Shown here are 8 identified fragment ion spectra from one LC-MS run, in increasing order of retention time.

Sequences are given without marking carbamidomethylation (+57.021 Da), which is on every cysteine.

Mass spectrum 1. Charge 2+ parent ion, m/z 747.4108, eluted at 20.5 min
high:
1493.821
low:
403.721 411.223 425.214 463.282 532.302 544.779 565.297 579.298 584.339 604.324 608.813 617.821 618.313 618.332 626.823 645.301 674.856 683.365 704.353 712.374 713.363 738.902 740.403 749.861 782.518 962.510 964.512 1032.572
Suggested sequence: NRVVNEHLANSLK - 90%
Explained intensity: 14%
Peak annotations: 425.21 b(7)(2+) | 532.30 y(5) | 565.30 b(10)-H2O(2+) | 608.81 b(11)-H2O(2+) | 617.82 b(11)(2+) | 712.37 b(6) | 738.90 precursor-NH3(2+) | 962.51 b(8)

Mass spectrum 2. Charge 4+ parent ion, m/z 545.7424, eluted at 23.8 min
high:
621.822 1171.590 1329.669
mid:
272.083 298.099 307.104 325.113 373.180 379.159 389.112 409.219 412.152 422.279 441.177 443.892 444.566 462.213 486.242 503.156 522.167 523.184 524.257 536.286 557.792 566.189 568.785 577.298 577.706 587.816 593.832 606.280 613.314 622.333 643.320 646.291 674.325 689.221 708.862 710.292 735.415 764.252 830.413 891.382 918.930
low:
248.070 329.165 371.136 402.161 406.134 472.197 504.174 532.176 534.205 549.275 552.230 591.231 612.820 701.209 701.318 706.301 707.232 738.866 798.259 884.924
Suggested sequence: ADCSSADGSSAGGHWNPTFKK - 90%
Explained intensity: 44%
Peak annotations: 248.07 CS internal | 422.28 y(3) | 443.89 y(12)(3+) | 503.16 b(5)-H2O | 549.28 y(9)-NH3(2+) | 557.79 y(9)(2+) | 577.30 y(10)-H2O(2+) | 612.82 y(11)-H2O(2+) | 613.31 y(11)-NH3(2+) | 621.82 y(11)(2+) | 689.22 b(7)-H2O | 707.23 b(7) | 708.86 y(13)(2+) | 764.25 b(8) | 830.41 y(16)(2+) | 1171.59 y(10) | 1329.67 y(12)

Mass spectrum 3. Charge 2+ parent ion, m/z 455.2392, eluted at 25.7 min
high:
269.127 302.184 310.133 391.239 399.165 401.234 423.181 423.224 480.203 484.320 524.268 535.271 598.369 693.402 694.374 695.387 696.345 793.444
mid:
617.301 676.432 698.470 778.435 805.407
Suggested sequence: SQGLTFEK - 90%
Explained intensity: 24%
Peak annotations: 423.22 y(3) | 524.27 y(4) | 617.30 b(6)-NH3 | 694.37 y(6) | 805.41 y(7)-NH3

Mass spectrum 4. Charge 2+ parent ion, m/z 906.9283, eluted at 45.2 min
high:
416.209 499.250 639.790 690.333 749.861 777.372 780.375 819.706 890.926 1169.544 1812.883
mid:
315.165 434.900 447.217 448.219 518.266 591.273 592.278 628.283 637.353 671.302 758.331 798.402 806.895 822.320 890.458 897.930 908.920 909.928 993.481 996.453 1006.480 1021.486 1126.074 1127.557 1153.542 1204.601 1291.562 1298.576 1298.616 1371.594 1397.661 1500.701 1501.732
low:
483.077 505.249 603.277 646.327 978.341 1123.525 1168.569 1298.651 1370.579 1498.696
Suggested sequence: NSITTQYDLSVSGGNEK - 99%
Explained intensity: 36%
Peak annotations: 315.17 b(3) | 416.21 b(4) | 447.22 y(4) | 499.25 b(5)-H2O | 591.27 y(6) | 628.28 b(6)-NH3 | 639.79 y(12)-H2O(2+) | 690.33 y(7) | 749.86 y(14)(2+) | 777.37 y(8) | 890.46 y(9) | 897.93 precursor-H2O(2+) | 1123.53 b(10) | 1168.57 y(11) | 1204.60 b(11)-H2O | 1397.66 y(13) | 1498.70 y(14)

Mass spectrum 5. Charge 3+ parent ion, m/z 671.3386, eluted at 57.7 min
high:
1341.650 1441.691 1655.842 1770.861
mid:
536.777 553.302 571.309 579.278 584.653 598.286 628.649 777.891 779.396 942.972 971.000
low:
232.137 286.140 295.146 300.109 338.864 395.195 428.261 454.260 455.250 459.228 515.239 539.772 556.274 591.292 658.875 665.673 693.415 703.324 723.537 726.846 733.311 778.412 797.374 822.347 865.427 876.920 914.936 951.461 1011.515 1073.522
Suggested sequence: AGIDTITFDRGGYLYHGR - 90%
Explained intensity: 59%
Peak annotations: 232.14 y(2) | 286.14 GID internal | 515.24 y(4)-NH3 | 536.78 b(10)-H2O(2+) | 539.77 y(9)(2+) | 553.30 b(6)-H2O | 571.31 b(6) | 628.65 y(16)(3+) | 665.67 precursor-NH3(3+) | 777.89 y(13)(2+) | 865.43 y(7) | 876.92 y(15)-H2O(2+) | 971.00 y(17)(2+) | 1073.52 b(10)-NH3 | 1441.69 y(12) | 1655.84 y(14) | 1770.86 y(15)

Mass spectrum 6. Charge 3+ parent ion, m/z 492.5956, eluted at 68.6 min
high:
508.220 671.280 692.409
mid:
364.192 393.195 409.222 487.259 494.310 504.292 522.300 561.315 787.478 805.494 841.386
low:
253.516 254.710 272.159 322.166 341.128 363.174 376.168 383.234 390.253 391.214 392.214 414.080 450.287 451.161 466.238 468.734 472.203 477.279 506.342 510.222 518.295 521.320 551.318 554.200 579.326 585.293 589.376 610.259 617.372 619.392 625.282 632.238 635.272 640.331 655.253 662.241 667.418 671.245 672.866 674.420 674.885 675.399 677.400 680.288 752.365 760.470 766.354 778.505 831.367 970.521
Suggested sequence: IHASILGLYDSMR - 99%
Explained intensity: 56%
Peak annotations: 272.16 ASI internal | 376.17 y(3)-NH3 | 391.21 b(4)-H2O | 393.20 y(3) | 409.22 b(4) | 468.73 y(8)-H2O(2+) | 494.31 a(5) | 504.29 b(5)-H2O | 508.22 y(4) | 522.30 b(5) | 617.37 b(6)-H2O | 671.28 y(5) | 692.41 b(7) | 766.35 y(6)-H2O | 787.48 b(8)-H2O | 805.49 b(8) | 841.39 y(7)

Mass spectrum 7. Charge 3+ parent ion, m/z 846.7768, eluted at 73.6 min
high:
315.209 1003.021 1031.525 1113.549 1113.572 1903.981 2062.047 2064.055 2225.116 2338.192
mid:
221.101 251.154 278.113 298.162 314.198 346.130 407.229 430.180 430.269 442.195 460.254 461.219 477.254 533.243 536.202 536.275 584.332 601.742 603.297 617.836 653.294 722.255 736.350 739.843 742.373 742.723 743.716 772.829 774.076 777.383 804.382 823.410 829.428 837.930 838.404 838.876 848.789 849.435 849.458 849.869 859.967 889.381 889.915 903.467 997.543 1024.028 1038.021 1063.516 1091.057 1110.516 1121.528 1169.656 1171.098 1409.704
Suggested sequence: TVIYGTDANAISVANALKFETPSR - 90%
Explained intensity: 35%
Peak annotations: 460.25 y(4) | 736.35 y(6) | 742.37 y(21)(3+) | 1003.02 y(19)(2+) | 1031.53 y(20)(2+) | 1903.98 y(18) | 2062.05 y(20) | 2225.12 y(21) | 2338.19 y(22)

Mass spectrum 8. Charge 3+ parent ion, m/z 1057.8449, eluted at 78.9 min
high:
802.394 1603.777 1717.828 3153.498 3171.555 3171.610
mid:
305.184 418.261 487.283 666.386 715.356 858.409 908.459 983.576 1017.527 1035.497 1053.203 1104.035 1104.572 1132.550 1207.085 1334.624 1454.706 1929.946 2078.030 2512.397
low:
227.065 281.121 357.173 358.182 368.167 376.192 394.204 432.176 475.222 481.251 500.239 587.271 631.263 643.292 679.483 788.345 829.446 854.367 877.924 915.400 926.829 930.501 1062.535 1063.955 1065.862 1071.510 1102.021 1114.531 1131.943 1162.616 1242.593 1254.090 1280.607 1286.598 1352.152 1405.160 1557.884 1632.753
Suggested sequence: IQDLQYFGEFGGVNPSISDSSTYTFLSAK - 90%
Explained intensity: 38%
Peak annotations: 305.18 y(3) | 357.17 b(3) | 418.26 y(4) | 500.24 PSISD internal | 587.27 PSISDS internal | 666.39 y(6) | 802.39 y(15)(2+) | 829.45 y(7) | 908.46 b(7) | 930.50 y(8) | 1017.53 y(9) | 1104.04 y(21)(2+) | 1104.57 y(10) | 1132.55 y(22)(2+) | 1280.61 b(11)-H2O | 1454.71 b(13) | 1603.78 y(15) | 1717.83 y(16) | 2078.03 y(20)

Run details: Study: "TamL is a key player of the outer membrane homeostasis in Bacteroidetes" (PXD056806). Source species: Flavobacterium johnsoniae. Proteolytic enzyme: trypsin. Mass spectrometer used: timsTOF Pro.